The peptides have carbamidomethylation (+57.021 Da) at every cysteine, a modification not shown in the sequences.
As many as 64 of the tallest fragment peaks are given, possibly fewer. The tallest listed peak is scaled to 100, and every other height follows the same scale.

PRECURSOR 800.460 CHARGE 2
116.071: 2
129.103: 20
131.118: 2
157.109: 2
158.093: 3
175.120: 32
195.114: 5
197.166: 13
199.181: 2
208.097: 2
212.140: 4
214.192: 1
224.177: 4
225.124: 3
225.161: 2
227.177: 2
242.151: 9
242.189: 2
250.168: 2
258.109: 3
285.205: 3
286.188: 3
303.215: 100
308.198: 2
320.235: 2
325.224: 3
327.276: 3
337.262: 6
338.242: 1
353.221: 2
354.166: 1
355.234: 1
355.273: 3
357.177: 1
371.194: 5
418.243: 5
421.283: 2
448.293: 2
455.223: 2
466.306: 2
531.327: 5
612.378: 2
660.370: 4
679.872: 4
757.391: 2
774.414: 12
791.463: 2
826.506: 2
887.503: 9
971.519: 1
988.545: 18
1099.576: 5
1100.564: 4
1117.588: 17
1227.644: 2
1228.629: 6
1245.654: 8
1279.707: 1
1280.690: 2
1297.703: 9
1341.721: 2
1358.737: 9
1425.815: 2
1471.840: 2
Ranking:
- KILQETLNELDKR	very high, 99%
PTMs: none
Chemical formula: C69H122N20O23
Theoretical neutral mass: 1598.8992 Da
Share of listed intensity explained: 83%
Bond coverage: 12 of 12
Protein match: Signal transducer and activator of transcription 2 (STAT2, P52630)
Protein positions: 197-209
Labelled peaks: 303.215: y2, 175.120: y1, 988.545: y8, 1117.588: y9, 774.414: y6, 1297.703: b11, 887.503: y7, 1358.737: y11, 242.151: internal LQ, 1245.654: y10, 1228.629: y10-NH3, 337.262: b3-H2O, 531.327: y4, 1099.576: y9-H2O, 418.243: y3, 371.194: internal LQE, 660.370: y5, 224.177: b2-H2O, 1100.564: y9-NH3, 679.872: y11^2, 285.205: y2-H2O, 286.188: y2-NH3, 258.109: internal QE, 355.273: b3, 158.093: y1-NH3, 327.276: a3, 199.181: internal IL-CO, 757.391: y6-NH3, 1280.690: b11-NH3, 242.189: b2, 466.306: b4-NH3, 826.506: b7, 157.109: y1-H2O, 1227.644: y10-H2O, 791.463: precursor-H2O^2, 612.378: b5, 1471.840: y12, 225.161: b2-NH3, 227.177: internal IL, 1425.815: b12, 1341.721: y11-NH3, 971.519: y8-NH3, 214.192: a2, 1279.707: b11-H2O, 355.234: internal ILQ, 357.177: internal LNE, 338.242: b3-NH3

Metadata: The analysed material came from Homo sapiens. Method used for fragmentation: HCD.